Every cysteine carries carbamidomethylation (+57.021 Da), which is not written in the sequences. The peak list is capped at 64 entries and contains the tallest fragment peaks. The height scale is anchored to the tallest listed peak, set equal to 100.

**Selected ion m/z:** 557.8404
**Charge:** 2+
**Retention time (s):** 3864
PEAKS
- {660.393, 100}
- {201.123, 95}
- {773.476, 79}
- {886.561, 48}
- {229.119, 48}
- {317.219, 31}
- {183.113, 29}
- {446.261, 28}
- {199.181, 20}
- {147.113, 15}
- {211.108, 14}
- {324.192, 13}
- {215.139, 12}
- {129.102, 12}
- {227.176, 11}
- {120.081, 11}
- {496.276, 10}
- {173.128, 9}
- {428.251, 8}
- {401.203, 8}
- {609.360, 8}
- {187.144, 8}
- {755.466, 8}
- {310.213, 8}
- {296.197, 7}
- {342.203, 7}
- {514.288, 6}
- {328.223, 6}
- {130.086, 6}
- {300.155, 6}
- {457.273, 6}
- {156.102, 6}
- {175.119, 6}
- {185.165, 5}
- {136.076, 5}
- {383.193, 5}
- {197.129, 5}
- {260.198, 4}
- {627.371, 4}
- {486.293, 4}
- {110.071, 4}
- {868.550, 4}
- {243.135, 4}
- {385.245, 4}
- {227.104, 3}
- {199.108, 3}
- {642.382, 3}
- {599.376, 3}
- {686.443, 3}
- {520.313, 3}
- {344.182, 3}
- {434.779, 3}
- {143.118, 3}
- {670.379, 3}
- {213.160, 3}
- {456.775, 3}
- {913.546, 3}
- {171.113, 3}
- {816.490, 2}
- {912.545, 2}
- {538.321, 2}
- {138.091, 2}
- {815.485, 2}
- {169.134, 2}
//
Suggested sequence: EVILTIEGLK [high]
PTMs: none; Chemical formula: C51H91N11O16; Theoretical neutral mass: 1113.6645 Da; Bonds covered: 7 of 9; Order not shown by the fragments: E1-V2, T5-I6
Assignments:
* 129.102 = y(1)-H2O
* 130.086 = y(1)-NH3
* 143.118 = internal GL-CO
* 147.113 = y(1)
* 171.113 = internal GL
* 185.165 = internal VI-CO
* 187.144 = internal LT-CO
* 197.129 = internal LT-H2O
* 199.181 = internal IL-CO
* 201.123 = a(2)
* 211.108 = b(2)-H2O
* 213.160 = internal VI
* 215.139 = internal LT
* 227.176 = internal IL
* 229.119 = b(2)
* 243.135 = internal IE
* 260.198 = y(2)
* 300.155 = internal IEG
* 310.213 = internal ILT-H2O
* 317.219 = y(3)
* 324.192 = b(3)-H2O
* 328.223 = internal ILT
* 342.203 = b(3)
* 344.182 = internal TIE
* 401.203 = internal TIEG
* 428.251 = y(4)-H2O
* 434.779 = y(8)-H2O++
* 446.261 = y(4)
* 538.321 = b(5)-H2O
* 642.382 = y(6)-H2O
* 660.393 = y(6)
* 755.466 = y(7)-H2O
* 773.476 = y(7)
* 868.550 = y(8)-H2O
* 886.561 = y(8)

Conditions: Proteolytic enzyme: trypsin. Peptides were fragmented with HCD and the spectra were recorded on Orbitrap Exploris 480.